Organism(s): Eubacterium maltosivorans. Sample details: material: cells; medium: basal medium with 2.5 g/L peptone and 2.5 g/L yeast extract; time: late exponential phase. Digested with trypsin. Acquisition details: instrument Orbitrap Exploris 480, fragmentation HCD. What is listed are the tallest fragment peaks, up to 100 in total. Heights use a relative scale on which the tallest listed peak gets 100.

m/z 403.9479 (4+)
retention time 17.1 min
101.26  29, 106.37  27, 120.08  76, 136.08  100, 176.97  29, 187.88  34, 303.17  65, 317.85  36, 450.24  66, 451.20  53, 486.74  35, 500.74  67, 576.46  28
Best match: KQERDDEVYFGAR
Certainty: 90%
Other contenders: none found
Mods: none; Share of listed intensity explained: 66%; From protein: Uncharacterized protein (CPZ25_013940, A0A4P9CC11); Position in protein: 28-40; Organism: Eubacterium maltosivorans
Peak annotations: 303.17 -> y3 +GAR; 450.24 -> y4 +F; 451.20 -> b7(2+); 500.74 -> b8(2+) +V; 120.08 -> b2-18(2+); 136.08 -> immonium Y